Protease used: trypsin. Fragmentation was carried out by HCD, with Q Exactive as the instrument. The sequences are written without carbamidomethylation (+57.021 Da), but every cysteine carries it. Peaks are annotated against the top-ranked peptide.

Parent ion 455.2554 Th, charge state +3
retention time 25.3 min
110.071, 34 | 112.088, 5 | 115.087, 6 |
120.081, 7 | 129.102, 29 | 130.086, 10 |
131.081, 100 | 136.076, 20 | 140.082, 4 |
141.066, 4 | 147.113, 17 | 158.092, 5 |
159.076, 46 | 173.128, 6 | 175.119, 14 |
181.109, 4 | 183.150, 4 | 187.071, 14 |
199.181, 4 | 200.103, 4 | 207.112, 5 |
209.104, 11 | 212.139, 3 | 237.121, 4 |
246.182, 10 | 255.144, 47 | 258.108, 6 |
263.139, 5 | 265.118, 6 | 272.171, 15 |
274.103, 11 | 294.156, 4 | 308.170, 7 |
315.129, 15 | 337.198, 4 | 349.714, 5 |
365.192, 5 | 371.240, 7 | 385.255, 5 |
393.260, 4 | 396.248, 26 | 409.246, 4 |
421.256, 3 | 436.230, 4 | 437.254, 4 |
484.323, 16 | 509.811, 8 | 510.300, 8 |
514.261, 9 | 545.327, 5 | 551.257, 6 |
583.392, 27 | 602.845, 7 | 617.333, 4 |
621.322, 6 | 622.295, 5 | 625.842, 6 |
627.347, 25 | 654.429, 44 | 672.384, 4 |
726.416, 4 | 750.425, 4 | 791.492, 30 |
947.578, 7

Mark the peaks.
y1 (147.113), y2 (246.182), y3 (409.246), y10^2+ (625.842), b5 (627.347), b6 (726.416), y1-H2O (129.102), y1-NH3 (130.086), y5-NH3 (621.322), y10-NH3^2+ (617.333), a2 (199.181), immonium R-NH3 (112.088), immonium Y (136.076)

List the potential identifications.
* ILREDVQTYVK - very likely
Likely co-fragmented peptide: SADAAGVHAVIVPR (3+), giving b2 (159.076), y1 (175.119), y2 (272.171), b3 (274.103), y3 (371.240), y4 (484.323), y5 (583.392), y6 (654.429), y7 (791.492), y9 (947.578)